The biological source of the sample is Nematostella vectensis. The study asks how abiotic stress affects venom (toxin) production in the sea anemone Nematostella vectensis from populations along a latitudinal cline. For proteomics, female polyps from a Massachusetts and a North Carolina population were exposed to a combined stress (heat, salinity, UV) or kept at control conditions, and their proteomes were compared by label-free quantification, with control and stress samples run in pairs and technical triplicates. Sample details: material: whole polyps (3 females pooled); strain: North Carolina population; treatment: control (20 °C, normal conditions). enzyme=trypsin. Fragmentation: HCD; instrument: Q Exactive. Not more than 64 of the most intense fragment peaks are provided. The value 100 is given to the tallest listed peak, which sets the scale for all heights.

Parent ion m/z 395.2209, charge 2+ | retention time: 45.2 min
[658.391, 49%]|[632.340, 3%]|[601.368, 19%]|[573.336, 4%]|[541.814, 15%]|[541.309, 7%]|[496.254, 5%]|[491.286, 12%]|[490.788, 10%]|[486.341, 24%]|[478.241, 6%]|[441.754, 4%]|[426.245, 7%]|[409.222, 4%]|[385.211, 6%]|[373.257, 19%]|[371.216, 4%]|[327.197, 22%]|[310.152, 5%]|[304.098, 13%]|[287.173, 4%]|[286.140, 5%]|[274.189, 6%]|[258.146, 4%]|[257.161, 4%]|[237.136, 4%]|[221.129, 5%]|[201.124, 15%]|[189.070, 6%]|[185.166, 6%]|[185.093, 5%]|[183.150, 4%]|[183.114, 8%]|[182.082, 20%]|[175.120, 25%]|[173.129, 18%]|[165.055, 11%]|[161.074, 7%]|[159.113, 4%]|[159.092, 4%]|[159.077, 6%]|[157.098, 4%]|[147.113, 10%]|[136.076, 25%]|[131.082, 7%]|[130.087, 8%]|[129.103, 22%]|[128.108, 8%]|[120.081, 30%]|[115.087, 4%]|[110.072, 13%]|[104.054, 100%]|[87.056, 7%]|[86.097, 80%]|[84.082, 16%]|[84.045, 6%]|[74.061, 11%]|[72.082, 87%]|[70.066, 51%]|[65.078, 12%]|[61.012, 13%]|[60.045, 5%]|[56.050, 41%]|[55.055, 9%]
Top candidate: MGDIVVR
Probability correct: 99%
Formula: C33H60N10O10S; Calculated mass: 788.4215 Da; Precursor error: +7.3 ppm; Share of listed intensity explained: 46%; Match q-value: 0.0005; Taxon: Nematostella vectensis; Observed mass: 788.427 Da
Fragment annotation: 72.082 = immonium V | 86.097 = immonium L/I | 104.054 = immonium M | 161.074 = a2 | 175.120 = y1 | 189.070 = b2 | 257.161 = y2-NH3 | 274.189 = y2 | 286.140 = internal GDI | 304.098 = b3 | 373.257 = y3 | 385.211 = internal GDIV | 486.341 = y4 | 601.368 = y5 | 658.391 = y6